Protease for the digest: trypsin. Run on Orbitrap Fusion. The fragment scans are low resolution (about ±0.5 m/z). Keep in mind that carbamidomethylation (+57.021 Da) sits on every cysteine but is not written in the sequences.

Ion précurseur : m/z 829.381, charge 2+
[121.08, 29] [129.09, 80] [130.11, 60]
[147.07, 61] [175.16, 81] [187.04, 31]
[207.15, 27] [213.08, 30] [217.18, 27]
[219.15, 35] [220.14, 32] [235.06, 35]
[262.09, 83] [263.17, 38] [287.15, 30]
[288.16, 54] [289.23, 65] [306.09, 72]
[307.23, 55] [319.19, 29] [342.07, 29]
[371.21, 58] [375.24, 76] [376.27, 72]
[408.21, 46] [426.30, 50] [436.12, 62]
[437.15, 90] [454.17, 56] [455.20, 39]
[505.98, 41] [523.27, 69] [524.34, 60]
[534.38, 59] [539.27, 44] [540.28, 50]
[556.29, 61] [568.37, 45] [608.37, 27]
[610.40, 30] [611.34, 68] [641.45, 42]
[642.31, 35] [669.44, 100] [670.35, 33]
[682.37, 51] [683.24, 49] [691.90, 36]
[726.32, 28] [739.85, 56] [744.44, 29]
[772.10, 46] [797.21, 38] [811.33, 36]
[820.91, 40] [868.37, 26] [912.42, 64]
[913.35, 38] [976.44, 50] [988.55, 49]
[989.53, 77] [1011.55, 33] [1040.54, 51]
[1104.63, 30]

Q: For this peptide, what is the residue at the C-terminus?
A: Arginine (R).

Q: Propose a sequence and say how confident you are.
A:
1) DPFGHQWSM[+15.9949]GQPVR (confidence 99%)

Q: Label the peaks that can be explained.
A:
* 175.16 = y1+
* 556.29 = y5+
* 371.21 = y3+
* 682.37 = b6+
* 976.44 = y8+
* 772.10 = y13++
* 1104.63 = y9+
* 213.08 = b2+
* 342.07 = b3-H2O+
* 868.37 = b7+

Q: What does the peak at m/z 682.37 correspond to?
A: At m/z 682.37: b6+, corresponding to the first 6 residues (DPFGHQ), charge 1+.